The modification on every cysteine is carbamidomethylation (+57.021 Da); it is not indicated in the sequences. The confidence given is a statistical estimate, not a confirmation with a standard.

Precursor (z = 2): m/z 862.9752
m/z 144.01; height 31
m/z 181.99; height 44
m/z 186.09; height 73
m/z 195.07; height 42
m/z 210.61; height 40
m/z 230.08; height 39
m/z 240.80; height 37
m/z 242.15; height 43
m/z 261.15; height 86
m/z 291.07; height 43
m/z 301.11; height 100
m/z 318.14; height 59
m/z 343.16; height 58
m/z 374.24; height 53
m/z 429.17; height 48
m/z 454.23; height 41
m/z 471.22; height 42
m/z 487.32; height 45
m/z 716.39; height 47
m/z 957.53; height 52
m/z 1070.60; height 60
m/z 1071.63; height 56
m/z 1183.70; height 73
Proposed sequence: ANDQILLQIDNILNK
ID confidence: high
Explained intensity: 68% | Bonds covered: 10 of 14 | Protein match: Chain length determinant protein (Fjoh_1029, A5FL56) | Protein positions: 210-224 | Neutral mass: 1723.936 Da | Residues the ladder does not order: A1-N2, Q8-I9, D10-N11, N14-K15
Marked peaks: b2 (186.09) | int(ND) (230.08) | int(QI) (242.15) | y2 (261.15) | b3 (301.11) | int(IDN) (343.16) | y3 (374.24) | b4 (429.17) | int(NDQI) (471.22) | y4 (487.32) | y6 (716.39) | y8 (957.53) | y9 (1070.60) | y10 (1183.70)

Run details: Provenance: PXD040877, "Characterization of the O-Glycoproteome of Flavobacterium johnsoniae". The sample originates from Flavobacterium johnsoniae UW101. Recorded for this sample: strain: UW101; material: soluble fraction; extract: SDS-PAGE gel bands, trypsin digest. Proteins were proteolysed with trypsin. The measurements were made on Orbitrap Fusion Lumos.